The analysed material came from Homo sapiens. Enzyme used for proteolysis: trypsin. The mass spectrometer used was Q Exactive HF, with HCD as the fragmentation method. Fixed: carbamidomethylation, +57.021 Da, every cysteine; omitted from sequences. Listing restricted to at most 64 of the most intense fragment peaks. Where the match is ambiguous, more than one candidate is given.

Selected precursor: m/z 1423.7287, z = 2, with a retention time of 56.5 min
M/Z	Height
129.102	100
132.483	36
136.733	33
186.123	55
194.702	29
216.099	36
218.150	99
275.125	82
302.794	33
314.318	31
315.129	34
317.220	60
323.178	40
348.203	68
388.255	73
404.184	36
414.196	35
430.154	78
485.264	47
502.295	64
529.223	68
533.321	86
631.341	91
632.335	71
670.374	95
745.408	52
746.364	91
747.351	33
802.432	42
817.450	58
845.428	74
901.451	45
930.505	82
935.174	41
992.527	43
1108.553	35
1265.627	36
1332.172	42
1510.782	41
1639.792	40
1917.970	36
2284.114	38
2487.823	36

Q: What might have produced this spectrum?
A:
1. GKPIHHFLGTSTFSQYTVVDENAVAK	almost certain, 99%

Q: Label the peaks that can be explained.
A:
129.102  y1-H2O
218.150  y2
670.374  b6
631.341  y6
746.364  y7
533.321  b5
275.125  internal HH
430.154  internal DENA
845.428  y8
388.255  y4
348.203  internal PIH
502.295  y5
317.220  y3
817.450  b7
186.123  b2
745.408  internal PIHHFL
485.264  y5-NH3
901.451  b16²⁺
992.527  b18-H2O²⁺
1510.782  b14
1265.627  b23²⁺
216.099  internal SQ
1108.553  b20²⁺
414.196  internal ENAV
315.129  internal ENA

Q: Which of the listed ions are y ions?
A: y2, y3, y4, y5, y6, y7 and y8.

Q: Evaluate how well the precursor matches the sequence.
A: m/z (calc) = 1423.7272; error = +1.0 ppm.

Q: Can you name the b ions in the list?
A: b2, b5, b6, b7, b14, b16, b20 and b23.

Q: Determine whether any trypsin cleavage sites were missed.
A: It has none.